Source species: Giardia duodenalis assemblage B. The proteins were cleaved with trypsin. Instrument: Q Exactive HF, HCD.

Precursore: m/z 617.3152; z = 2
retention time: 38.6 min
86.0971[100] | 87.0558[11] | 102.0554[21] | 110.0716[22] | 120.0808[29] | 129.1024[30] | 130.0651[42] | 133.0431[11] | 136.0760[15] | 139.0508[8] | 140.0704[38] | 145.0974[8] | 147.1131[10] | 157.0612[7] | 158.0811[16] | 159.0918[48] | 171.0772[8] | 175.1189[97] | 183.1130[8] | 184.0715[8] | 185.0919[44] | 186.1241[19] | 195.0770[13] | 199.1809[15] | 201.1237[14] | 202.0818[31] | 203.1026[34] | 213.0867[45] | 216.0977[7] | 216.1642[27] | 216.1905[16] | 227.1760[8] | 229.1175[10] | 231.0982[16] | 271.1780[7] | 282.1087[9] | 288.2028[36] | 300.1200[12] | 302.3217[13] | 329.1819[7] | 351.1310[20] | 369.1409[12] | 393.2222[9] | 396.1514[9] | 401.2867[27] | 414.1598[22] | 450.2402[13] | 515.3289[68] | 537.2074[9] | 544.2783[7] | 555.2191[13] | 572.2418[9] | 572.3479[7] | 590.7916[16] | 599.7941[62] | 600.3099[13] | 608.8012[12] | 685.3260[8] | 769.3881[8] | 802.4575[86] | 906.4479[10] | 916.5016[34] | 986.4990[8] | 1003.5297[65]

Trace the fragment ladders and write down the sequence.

The 2+ precursor ion, m/z 617.3152, has neutral mass 1232.616 Da.

The y-ion series, read from the C-terminus, with a start of 19.018 (water plus a proton):
y1 175.1189: +156.1011 = R
y2 288.2028: +113.0839 = L/I
y3 401.2867: +113.0839 = L/I
y4 515.3289: +114.0422 = N
y6 802.4575: +287.1286 = maybe M + R, or T + W; order not shown
y7 916.5016: +114.0441 = N
y8 1003.5297: +87.0281 = S
Delta mass, final y ion to intact peptide (MH+): 230.09 = maybe E + T, or M + V; order not shown

Combined: [230.09]SN[287.1286]NLLR. These steps give only the mass of each gap. L stands for leucine or isoleucine, which have the same mass.

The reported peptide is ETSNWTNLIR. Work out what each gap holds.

230.09 = ET (calculated 230.090)
287.1286 = WT (calculated 287.127)
Peptide mass: 1232.615 Da (calculated).

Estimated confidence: 99%
Fragment matches:
ion	m/z
y1	175.1189
y2	288.2028
y3	401.2867
y4	515.3289
y6	802.4575
y7	916.5016
y8	1003.5297
b2	231.0982
y2-NH3	271.1780
y6-NH3^2	393.2222
y7-NH3^2	450.2402
y8-NH3	986.4990
y9-NH3^2	544.2783
b2-H2O	213.0867
b3-H2O	300.1200
b4-H2O	414.1598
a1	102.0554
a2	203.1026
precursor-NH3^2	608.8012
internal SN-H2O	184.0715
internal LI-CO	199.1809
internal SN	202.0818
internal TN	216.0977
internal LI	227.1760
internal TNL	329.1819
imm. L/I	86.0971
imm. N	87.0558
imm. W	159.0918